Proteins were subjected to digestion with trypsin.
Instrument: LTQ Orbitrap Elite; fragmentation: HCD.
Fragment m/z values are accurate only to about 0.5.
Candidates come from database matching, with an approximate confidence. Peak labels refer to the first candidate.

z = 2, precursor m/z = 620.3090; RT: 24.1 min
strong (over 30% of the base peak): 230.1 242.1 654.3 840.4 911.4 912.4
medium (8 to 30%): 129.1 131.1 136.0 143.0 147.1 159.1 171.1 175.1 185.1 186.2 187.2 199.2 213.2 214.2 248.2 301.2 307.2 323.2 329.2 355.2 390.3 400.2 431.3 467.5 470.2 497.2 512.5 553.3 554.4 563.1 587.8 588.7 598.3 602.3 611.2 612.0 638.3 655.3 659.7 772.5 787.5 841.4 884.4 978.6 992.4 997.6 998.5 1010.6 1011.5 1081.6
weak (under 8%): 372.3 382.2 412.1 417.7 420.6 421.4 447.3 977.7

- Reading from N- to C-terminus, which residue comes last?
  That is arginine (R).

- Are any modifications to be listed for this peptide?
  No, nothing to report.

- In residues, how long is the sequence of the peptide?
  Number of residues: 11.

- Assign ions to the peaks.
  y1 +R 175.1 | y3 +SQ 390.3 | y4 +Y 553.3 | y5 +T 654.3 | y6 +W 840.4 | y6^2 420.6 | y7 +A 911.4 | y8 +V 1010.6 | y9 +A 1081.6 | b3 +SAA 230.1 | b4 +V 329.2 | b5 +A 400.2 | y7-H2O^2 447.3 | b5-H2O 382.2 | a2 131.1 | a4 301.2 | imm Y 136.0 | y4 13C 554.4 | y5 13C 655.3 | y6 13C 841.4 | y7 13C 912.4 | y8 13C 1011.5

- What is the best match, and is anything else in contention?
  SAAVAWTYSQR, 0.99

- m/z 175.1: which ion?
  The ion observed at m/z 175.1 is y1. It represents the last residue (R), charge 1+.

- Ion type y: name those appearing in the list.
  y1, y3, y4, y5, y6, y7, y8 and y9.

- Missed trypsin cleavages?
  No.

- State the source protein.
  HAD-superfamily hydrolase, subfamily IA, variant 1 (Ccel_0012, B8I3S3, Ruminiclostridium cellulolyticum), residues 180 to 190.